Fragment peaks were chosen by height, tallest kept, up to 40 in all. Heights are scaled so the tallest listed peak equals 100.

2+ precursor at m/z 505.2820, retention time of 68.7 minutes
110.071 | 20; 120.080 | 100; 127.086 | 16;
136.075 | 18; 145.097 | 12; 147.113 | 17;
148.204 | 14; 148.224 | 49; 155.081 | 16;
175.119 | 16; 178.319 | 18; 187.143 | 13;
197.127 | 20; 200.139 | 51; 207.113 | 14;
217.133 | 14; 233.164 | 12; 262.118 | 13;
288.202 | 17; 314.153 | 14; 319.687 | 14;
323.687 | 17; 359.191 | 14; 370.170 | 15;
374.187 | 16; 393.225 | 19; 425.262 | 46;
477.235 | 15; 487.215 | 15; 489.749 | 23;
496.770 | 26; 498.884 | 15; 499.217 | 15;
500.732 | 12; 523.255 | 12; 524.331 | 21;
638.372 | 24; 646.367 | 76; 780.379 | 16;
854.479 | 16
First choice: (pyro)-QIFNVHLR
Match probability: 0.99
Lower-ranked matches: none
PTMs: cyclisation to pyroglutamate on the N-terminus
Chemical formula: C47H72N14O11
Theoretical neutral mass: 1008.5505 Da
Precursor error: -1.0 ppm
Bond coverage: 6 of 7
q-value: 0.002
Measured neutral mass: 1008.549 Da
Annotated peaks:
imm. H	110.071
imm. F	120.080
y1	175.119
a2	197.127
b2-H2O	207.113
y2	288.202
y5^2+	319.687
y6^2+	393.225
y3	425.262
prec-NH3^2+	496.770
y4	524.331
y5	638.372

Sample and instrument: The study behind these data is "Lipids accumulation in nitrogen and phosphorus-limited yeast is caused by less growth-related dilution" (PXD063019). The study's record names Yarrowia lipolytica and Rhodotorula toruloides. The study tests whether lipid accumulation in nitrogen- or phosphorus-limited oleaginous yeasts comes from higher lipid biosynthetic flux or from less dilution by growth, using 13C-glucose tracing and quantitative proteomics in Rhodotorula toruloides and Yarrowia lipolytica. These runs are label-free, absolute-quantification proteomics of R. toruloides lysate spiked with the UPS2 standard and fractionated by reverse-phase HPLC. Sample details: strain: IFO0880; material: cells; method: label-free data-dependent acquisition, Orbitrap Fusion Lumos. The protease used was trypsin. The technique used to fragment the peptides was HCD.